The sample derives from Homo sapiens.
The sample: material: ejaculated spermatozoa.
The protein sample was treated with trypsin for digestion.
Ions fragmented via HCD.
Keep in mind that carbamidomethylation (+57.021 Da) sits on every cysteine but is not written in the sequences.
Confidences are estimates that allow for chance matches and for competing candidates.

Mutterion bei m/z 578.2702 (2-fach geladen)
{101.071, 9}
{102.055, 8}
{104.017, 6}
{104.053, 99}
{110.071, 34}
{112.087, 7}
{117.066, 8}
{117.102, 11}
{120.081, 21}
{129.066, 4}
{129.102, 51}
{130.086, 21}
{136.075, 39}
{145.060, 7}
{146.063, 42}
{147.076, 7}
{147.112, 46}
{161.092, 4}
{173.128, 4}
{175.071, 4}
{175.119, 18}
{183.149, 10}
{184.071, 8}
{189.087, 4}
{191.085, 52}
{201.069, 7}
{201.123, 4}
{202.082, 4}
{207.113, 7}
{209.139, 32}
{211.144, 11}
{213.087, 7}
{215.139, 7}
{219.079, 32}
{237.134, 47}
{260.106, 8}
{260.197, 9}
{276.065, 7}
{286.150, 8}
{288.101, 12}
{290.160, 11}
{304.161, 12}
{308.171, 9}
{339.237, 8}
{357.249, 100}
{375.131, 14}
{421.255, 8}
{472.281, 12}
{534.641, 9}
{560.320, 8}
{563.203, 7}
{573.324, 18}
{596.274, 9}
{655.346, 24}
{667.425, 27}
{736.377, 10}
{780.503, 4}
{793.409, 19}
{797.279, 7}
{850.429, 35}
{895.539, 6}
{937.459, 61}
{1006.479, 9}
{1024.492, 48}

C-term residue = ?
Lysine, written K.

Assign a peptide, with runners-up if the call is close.
MSSGGYTDPLK
Confidence in the match: 0.99
Not ruled out: none close

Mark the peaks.
imm. M (104.053), int(SG-CO) (117.066), y1-H2O (129.102), y1-NH3 (130.086), imm. Y (136.075), int(SG) (145.060), int(SS-CO) (147.076), y1 (147.112), int(SS) (175.071), int(PL-CO) (183.149), int(SGG-H2O) (184.071), a2 (191.085), b2-H2O (201.069), int(SGG) (202.082), int(PL) (211.144), int(DP) (213.087), b2 (219.079), y2 (260.197), b3-H2O (288.101), y3-H2O (339.237), y3 (357.249), y5 (573.324), y7 (793.409), y8 (850.429), y9 (937.459), y10-H2O (1006.479), y10 (1024.492)

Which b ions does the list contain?
b2.